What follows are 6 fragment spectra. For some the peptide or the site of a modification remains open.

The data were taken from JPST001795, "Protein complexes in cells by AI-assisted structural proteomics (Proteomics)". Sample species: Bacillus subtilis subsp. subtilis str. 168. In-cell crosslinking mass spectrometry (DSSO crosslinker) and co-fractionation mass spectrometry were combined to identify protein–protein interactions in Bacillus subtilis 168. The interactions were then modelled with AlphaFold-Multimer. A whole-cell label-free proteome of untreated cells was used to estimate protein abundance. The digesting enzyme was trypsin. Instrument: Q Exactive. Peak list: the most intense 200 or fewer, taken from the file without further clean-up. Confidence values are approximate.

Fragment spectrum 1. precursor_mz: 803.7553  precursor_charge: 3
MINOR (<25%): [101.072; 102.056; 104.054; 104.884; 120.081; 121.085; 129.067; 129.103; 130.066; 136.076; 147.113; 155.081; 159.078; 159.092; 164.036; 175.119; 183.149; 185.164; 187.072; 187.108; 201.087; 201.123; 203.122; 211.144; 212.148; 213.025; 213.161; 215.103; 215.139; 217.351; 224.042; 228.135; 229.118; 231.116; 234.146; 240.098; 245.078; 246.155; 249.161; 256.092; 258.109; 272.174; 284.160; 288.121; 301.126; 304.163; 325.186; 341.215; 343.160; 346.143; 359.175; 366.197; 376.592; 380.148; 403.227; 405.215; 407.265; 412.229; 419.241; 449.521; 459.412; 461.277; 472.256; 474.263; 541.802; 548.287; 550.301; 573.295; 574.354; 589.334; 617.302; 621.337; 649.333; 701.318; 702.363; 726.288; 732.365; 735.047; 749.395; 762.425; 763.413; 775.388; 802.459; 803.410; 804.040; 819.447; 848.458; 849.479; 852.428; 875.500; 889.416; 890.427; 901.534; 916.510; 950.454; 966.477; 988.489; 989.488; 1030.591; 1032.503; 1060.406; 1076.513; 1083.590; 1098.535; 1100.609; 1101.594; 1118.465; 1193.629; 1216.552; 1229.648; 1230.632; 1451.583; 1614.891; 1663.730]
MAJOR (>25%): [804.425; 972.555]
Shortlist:
1. M[Oxidation]VQLTFVGESAEQPLITEMIR picked at isotope +1 - probable, 85%
PTMs: oxidation on M1
Theoretical neutral mass: 2407.2127 Da
Intensity explained: 34%
Order not shown by the fragments: M1-A11, M19-I20
Peak identities: 101.072 is imm Q | 102.056 is imm E | 104.054 is imm M | 120.081 is imm F | 121.085 is imm F iso1 | 175.119 is y1 | 288.121 is internal-ESA | 304.163 is internal-FVG | 405.215 is internal-TFVG | 419.241 is y3 | 461.277 is internal-LTFV | 541.802 is y9-H2O^2+ | 548.287 is y4 | 649.333 is y5 | 762.425 is y6 | 803.410 is precursor^3+ | 875.500 is y7 | 972.555 is y8 | 1083.590 is y9-NH3 | 1100.609 is y9 | 1229.648 is y10

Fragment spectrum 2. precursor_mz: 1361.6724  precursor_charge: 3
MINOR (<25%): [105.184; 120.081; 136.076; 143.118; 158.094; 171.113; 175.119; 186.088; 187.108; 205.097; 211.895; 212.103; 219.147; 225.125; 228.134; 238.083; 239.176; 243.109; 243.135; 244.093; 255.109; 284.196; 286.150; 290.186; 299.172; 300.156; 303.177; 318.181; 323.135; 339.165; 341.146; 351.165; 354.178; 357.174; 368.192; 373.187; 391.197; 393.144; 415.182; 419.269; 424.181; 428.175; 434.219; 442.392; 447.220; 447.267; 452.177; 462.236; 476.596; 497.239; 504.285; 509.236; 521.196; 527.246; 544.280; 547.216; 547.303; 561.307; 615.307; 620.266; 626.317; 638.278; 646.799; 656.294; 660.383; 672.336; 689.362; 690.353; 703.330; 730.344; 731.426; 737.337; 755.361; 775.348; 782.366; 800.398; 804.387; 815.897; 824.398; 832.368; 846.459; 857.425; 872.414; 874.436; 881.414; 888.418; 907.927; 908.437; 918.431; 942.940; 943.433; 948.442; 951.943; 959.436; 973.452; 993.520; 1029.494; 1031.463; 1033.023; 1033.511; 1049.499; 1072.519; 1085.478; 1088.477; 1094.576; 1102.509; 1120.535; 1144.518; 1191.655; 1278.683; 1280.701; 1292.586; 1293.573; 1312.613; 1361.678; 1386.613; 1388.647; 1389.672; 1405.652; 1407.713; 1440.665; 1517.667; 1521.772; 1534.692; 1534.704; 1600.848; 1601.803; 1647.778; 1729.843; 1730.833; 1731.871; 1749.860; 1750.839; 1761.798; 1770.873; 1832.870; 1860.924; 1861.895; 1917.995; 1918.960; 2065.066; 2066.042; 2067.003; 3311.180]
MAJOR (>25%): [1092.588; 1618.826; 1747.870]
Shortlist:
1. VALYNQN[Deamidated]GSTAGDIELNASVFGIEPNESVVFDAILMQR - confident, 99%
PTMs: deamidation on N7
Theoretical neutral mass: 4081.9943 Da
Precursor mass error: +0.3 ppm
Intensity explained: 80%
Order not shown by the fragments: V1-A2, G8-S9, G12-D13, N17-A18, S19-V20, G22-I23
Peak identities: 120.081 is imm F | 136.076 is imm Y | 143.118 is a2 | 158.094 is y1-NH3 | 171.113 is b2 | 175.119 is y1 | 186.088 is internal-NA | 187.108 is internal-SV | 205.097 is internal-FG | 212.103 is internal-PN | 225.125 is internal-IE-H2O | 228.134 is internal-LN | 243.109 is internal-NQ | 243.135 is internal-IE | 244.093 is internal-QN[Deamidated] | 284.196 is b3 | 286.150 is y2-NH3 | 299.172 is internal-LNA | 300.156 is internal-GIE | 303.177 is y2 | 318.181 is internal-FGI | 323.135 is internal-EPN-H2O | 341.146 is internal-EPN | 373.187 is internal-LMQ | 391.197 is internal-LYN | 415.182 is internal-GDIE | 428.175 is internal-PNES | 434.219 is y3 | 447.267 is b4 | 462.236 is internal-ALYN | 521.196 is internal-YNQN[Deamidated] | 527.246 is internal-PNESV | 544.280 is b5-NH3 | 547.303 is y4 | 561.307 is b5 | 626.317 is internal-PNESVV | 660.383 is y5 | 672.336 is b6-NH3 | 689.362 is b6 | 731.426 is y6 | 804.387 is b7 | 846.459 is y7 | 874.436 is y15^2+ | 948.442 is b9 | 993.520 is y8 | 1033.023 is y18^2+ | 1049.499 is b10 | 1092.588 is y9 | 1102.509 is b11-H2O | 1120.535 is b11 | 1191.655 is y10 | 1278.683 is y11 | 1292.586 is b13 | 1361.678 is precursor^3+ | 1388.647 is b14-NH3 | 1405.652 is b14 | 1407.713 is y12 | 1517.667 is b15-NH3 | 1521.772 is y13 | 1534.704 is b15 | 1601.803 is y14-NH3 | 1618.826 is y14 | 1647.778 is b16 | 1729.843 is y15-H2O | 1730.833 is y15-H2O iso1 | 1747.870 is y15 | 1832.870 is b18 | 1917.995 is y17 | 2065.066 is y18

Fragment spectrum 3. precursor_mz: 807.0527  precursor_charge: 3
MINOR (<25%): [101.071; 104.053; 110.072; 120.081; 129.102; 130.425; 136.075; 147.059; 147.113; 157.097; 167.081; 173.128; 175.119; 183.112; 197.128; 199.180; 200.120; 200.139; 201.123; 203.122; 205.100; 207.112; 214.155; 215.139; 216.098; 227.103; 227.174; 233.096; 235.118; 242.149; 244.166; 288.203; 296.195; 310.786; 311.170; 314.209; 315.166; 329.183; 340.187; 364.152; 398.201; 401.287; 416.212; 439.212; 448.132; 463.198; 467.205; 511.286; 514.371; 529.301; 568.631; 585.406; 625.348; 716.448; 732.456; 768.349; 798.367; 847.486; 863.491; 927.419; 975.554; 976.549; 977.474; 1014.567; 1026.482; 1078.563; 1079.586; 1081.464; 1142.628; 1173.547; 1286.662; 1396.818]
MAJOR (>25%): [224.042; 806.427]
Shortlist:
1. TMPHPGFPTDM[Oxidation]QSQMMALLLR picked at isotope +1 - likely, 70%
2. TMPHPGFPTDMQSQM[Oxidation]MALLLR picked at isotope +1 - unlikely, 25%
Localization is not certain.
Peak identities (top candidate): 101.071 is imm Q | 104.053 is imm M | 110.072 is imm H | 120.081 is imm F | 175.119 is y1 | 205.100 is a2 | 233.096 is b2 | 288.203 is y2 | 401.287 is y3 | 439.212 is a4 | 467.205 is b4 | 514.371 is y4 | 585.406 is y5 | 716.448 is y6 | 768.349 is b7 | 847.486 is y7 | 975.554 is y8 | 976.549 is y8 iso1 | 1081.464 is b10

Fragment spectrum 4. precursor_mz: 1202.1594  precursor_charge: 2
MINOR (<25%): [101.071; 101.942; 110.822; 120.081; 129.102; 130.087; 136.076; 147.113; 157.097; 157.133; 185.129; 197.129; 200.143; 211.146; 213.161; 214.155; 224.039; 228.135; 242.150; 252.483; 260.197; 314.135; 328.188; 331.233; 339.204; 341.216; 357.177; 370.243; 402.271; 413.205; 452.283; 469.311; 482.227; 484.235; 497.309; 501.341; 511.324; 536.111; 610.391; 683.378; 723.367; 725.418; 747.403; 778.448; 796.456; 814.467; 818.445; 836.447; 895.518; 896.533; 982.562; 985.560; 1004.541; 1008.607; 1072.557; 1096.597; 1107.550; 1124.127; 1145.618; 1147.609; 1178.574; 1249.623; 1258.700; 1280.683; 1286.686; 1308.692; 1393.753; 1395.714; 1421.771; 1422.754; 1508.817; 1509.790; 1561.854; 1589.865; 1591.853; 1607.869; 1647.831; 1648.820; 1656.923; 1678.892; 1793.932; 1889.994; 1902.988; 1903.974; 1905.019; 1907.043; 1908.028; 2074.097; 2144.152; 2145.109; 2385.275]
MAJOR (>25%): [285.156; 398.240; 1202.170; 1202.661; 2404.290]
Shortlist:
1. GVQLVLDAVLDYLPAPTDVAAIK and a sodium ion in place of a proton (+21.982 Da), position not fixed by the fragments - probable, 90%
Peak identities: 101.071 is imm Q | 129.102 is a2 | 130.087 is y1-NH3 | 136.076 is imm Y | 147.113 is y1 | 157.097 is b2 | 157.133 is internal-AI-CO | 185.129 is internal-AI | 211.146 is internal-LP | 213.161 is internal-LV | 214.155 is internal-QL-CO | 228.135 is internal-VQ | 242.150 is internal-QL | 260.197 is y2 | 285.156 is b3 | 314.135 is internal-PTD | 328.188 is internal-VLD | 331.233 is y3 | 341.216 is internal-VQL | 357.177 is internal-DVAA | 370.243 is a4 | 398.240 is b4 | 402.271 is y4 | 413.205 is internal-PTDV | 469.311 is a5 | 482.227 is internal-PAPTD | 497.309 is b5 | 501.341 is y5 | 610.391 is b6 | 725.418 is b7 | 778.448 is b8-H2O | 796.456 is b8 | 814.467 is y8 | 895.518 is b9 | 982.562 is y10 | 1008.607 is b10 | 1124.127 is y21^2+ | 1145.618 is b11 | 1258.700 is y12 | 1280.683 is a12 | 1308.692 is b12 | 1395.714 is y13 | 1421.771 is b13 | 1508.817 is y14 | 1561.854 is a15 | 1589.865 is b15 | 1607.869 is y15 | 1678.892 is y16 | 1793.932 is y17 | 1889.994 is y18-NH3 | 1902.988 is b18 | 1907.043 is y18 | 2144.152 is b21

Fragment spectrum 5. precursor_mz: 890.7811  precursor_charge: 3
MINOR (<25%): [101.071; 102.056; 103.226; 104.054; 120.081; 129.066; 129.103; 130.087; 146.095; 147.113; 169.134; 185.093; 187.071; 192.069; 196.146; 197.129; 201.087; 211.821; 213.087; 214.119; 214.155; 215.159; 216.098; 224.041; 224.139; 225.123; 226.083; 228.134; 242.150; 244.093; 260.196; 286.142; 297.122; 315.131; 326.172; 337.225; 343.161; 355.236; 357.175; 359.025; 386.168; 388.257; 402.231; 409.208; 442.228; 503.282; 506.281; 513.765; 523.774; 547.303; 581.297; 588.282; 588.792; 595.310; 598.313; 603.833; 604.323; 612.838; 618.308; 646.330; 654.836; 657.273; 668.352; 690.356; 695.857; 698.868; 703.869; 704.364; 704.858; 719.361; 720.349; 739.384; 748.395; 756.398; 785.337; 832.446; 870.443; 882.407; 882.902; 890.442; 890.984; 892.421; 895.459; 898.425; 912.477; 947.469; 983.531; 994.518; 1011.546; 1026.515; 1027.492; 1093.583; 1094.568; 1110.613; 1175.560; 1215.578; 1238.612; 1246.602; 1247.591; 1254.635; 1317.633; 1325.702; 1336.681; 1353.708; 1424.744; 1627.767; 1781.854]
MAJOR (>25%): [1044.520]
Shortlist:
1. QILNEKGEVVNEAAMPDLTDDQLK - confident, 99%
PTMs: none
Theoretical neutral mass: 2669.3218 Da
Precursor mass error: -0.1 ppm
Intensity explained: 82%
Specificity: one end was not made by the enzyme
Order not shown by the fragments: Q1-I2, N4-E5, K6-E8
Peak identities: 101.071 is a1 | 102.056 is imm E | 104.054 is imm M | 129.103 is y1-H2O | 130.087 is y1-NH3 | 147.113 is y1 | 185.093 is internal-PD-CO | 187.071 is internal-GE | 201.087 is internal-EA | 213.087 is internal-PD | 214.119 is internal-VN | 214.155 is a2 | 215.159 is a2 iso1 | 216.098 is internal-NE-CO | 224.139 is b2-H2O | 225.123 is b2-NH3 | 226.083 is internal-NE-H2O | 228.134 is internal-LN | 242.150 is b2 | 244.093 is internal-NE | 260.196 is y2 | 286.142 is internal-GEV | 297.122 is internal-NEA-H2O | 315.131 is internal-NEA | 326.172 is internal-PDL | 337.225 is b3-H2O | 343.161 is internal-VNE | 355.236 is b3 | 357.175 is internal-LNE | 386.168 is internal-NEAA | 388.257 is y3 | 442.228 is internal-EVVN | 503.282 is y4 | 506.281 is b9^2+ | 513.765 is y9-H2O^2+ | 547.303 is b10-NH3^2+ | 581.297 is b5-NH3 | 588.282 is y10^2+ | 598.313 is b5 | 603.833 is b11-H2O^2+ | 604.323 is b11-NH3^2+ | 612.838 is b11^2+ | 618.308 is y5 | 657.273 is internal-PDLTDD | 668.352 is b12-H2O^2+ | 703.869 is b13-H2O^2+ | 719.361 is y6 | 739.384 is b14-H2O^2+ | 748.395 is b14^2+ | 832.446 is y7 | 895.459 is b8-NH3 | 912.477 is b8 | 947.469 is y8 | 994.518 is b9-NH3 | 1011.546 is b9 | 1026.515 is y9-H2O | 1027.492 is y9-NH3 | 1044.520 is y9 | 1093.583 is b10-NH3 | 1110.613 is b10 | 1175.560 is y10 | 1246.602 is y11 | 1317.633 is y12 | 1325.702 is a12 | 1336.681 is b12-NH3 | 1353.708 is b12 | 1424.744 is b13

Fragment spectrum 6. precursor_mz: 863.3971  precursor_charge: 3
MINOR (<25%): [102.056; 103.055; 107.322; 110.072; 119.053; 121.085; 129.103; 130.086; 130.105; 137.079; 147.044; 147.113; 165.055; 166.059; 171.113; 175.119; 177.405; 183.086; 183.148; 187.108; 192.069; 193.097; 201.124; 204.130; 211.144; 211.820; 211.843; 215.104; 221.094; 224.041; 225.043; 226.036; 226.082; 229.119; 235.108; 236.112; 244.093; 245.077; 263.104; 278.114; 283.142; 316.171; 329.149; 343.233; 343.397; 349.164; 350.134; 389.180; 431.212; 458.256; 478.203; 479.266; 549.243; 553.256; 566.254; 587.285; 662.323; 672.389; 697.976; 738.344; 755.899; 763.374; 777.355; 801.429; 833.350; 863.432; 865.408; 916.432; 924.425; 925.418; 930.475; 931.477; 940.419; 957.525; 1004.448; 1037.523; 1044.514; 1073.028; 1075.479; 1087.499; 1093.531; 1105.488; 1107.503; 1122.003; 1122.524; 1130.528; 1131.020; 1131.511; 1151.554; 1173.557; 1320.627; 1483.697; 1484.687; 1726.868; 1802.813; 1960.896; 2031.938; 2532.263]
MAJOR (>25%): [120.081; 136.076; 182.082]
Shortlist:
1. KITDTIEENEFYPNHEAIDFY - confident, 99%
PTMs: none
Theoretical neutral mass: 2587.1755 Da
Precursor mass error: -2.3 ppm
Intensity explained: 63%
Specificity: one end was not made by the enzyme
Order not shown by the fragments: K1-T3, T5-I6, P13-H15
Peak identities: 102.056 is imm E | 110.072 is imm H | 120.081 is imm F | 121.085 is imm F iso1 | 136.076 is imm Y | 137.079 is imm Y iso1 | 182.082 is y1 | 183.086 is y1 iso1 | 201.124 is internal-ID-CO | 226.082 is internal-EN-H2O | 229.119 is internal-ID | 235.108 is internal-DF-CO | 236.112 is internal-DF-CO iso1 | 244.093 is internal-EN | 263.104 is internal-DF | 329.149 is y2 | 343.233 is b3 | 349.164 is internal-PNH | 431.212 is internal-ITDT | 458.256 is b4 | 478.203 is internal-PNHE | 549.243 is internal-PNHEA | 553.256 is y9^2+ | 587.285 is b10^2+ | 662.323 is internal-PNHEAI | 672.389 is b6 | 801.429 is b7 | 916.432 is b15^2+ | 930.475 is b8 | 931.477 is b8 iso1 | 1044.514 is b9 | 1073.028 is b18^2+ | 1087.499 is y9-H2O | 1105.488 is y9 | 1122.003 is b19-NH3^2+ | 1130.528 is b19^2+ | 1131.020 is b19^2+ iso1 | 1173.557 is b10 | 1320.627 is b11 | 1483.697 is b12 | 1960.896 is b16 | 2031.938 is b17